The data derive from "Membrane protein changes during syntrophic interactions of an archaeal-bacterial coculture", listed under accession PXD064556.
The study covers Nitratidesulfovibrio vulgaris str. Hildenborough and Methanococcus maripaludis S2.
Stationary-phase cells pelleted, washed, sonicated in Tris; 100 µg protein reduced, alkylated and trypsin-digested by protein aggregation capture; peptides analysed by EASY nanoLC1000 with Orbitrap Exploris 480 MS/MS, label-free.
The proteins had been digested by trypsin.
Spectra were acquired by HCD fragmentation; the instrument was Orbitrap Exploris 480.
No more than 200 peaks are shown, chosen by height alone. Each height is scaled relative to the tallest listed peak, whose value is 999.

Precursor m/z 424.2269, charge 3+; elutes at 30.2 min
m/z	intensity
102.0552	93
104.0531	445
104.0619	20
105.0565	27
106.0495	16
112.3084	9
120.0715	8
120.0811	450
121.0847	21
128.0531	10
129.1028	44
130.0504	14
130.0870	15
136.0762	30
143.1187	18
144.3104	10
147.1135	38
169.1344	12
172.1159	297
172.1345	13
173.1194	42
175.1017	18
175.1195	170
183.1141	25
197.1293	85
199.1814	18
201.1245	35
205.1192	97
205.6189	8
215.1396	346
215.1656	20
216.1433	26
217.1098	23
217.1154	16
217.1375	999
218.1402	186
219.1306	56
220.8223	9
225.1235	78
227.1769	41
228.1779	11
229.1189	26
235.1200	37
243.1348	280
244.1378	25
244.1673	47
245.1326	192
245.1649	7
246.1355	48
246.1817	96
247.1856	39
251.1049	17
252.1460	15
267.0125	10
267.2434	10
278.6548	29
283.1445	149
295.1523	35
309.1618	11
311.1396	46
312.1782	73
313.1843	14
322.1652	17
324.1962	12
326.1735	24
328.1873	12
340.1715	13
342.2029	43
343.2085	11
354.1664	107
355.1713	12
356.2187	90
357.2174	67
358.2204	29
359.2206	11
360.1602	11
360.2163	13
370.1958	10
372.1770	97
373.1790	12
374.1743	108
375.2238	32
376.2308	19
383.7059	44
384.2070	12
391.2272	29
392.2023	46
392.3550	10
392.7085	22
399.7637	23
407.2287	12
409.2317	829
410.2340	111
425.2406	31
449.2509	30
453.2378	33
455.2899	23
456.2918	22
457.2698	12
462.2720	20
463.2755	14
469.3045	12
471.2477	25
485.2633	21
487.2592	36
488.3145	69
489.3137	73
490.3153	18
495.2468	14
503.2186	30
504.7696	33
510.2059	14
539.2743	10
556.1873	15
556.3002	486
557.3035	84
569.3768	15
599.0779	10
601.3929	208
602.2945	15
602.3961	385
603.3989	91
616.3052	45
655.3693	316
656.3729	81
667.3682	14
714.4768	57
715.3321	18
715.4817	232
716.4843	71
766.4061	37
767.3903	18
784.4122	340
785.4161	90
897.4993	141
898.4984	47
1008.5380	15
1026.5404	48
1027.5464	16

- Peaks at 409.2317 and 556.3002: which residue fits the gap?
  The gap is 147.0685, which matches phenylalanine (F), residue mass 147.0684.

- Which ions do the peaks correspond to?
  y1+ at 175.1195; y2+ at 312.1782; y3+ at 409.2317; y3++ at 205.1192; y4+ at 556.3002; y4++ at 278.6548; y5+ at 655.3693; y5++ at 328.1873; y6+ at 784.4122; y7+ at 897.4993; y7++ at 449.2509; y8+ at 1026.5404; b2+ at 245.1326; b3+ at 374.1743; b4+ at 487.2592; b5+ at 616.3052; y2-NH3+ at 295.1523; y3-NH3+ at 392.2023; y4-NH3+ at 539.2743; y6-H2O+ at 766.4061; y6-NH3+ at 767.3903; y6-H2O++ at 383.7059; y8-H2O+ at 1008.5380; y8-H2O++ at 504.7696; a2+ at 217.1375; int(EV-CO) at 201.1245; int(IE-CO) at 215.1396; int(IE-H2O) at 225.1235; int(EV) at 229.1189; int(PH) at 235.1200; int(IE) at 243.1348; int(LEV) at 342.2029; int(ELE-H2O) at 354.1664; int(IEL) at 356.2187; int(ELE) at 372.1770; int(ELEV) at 471.2477; int(IELE) at 485.2633; immonium E at 102.0552; immonium M at 104.0531; immonium F at 120.0811; immonium M isotope at 105.0565; immonium F isotope at 121.0847; y3++ isotope at 205.6189; int(IE-CO) isotope at 216.1433; a2+ isotope at 218.1402; int(IE) isotope at 244.1378; b2+ isotope at 246.1355; y2+ isotope at 313.1843; int(LEV) isotope at 343.2085; int(ELE-H2O) isotope at 355.1713; int(ELE) isotope at 373.1790; y6-H2O++ isotope at 384.2070; y3+ isotope at 410.2340; y4+ isotope at 557.3035; y5+ isotope at 656.3729; y6+ isotope at 785.4161; y7+ isotope at 898.4984; y8+ isotope at 1027.5464

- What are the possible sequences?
  MIELEVFPHR
Reliability: 99%
Other possibilities: none

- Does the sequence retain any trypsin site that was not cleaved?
  No.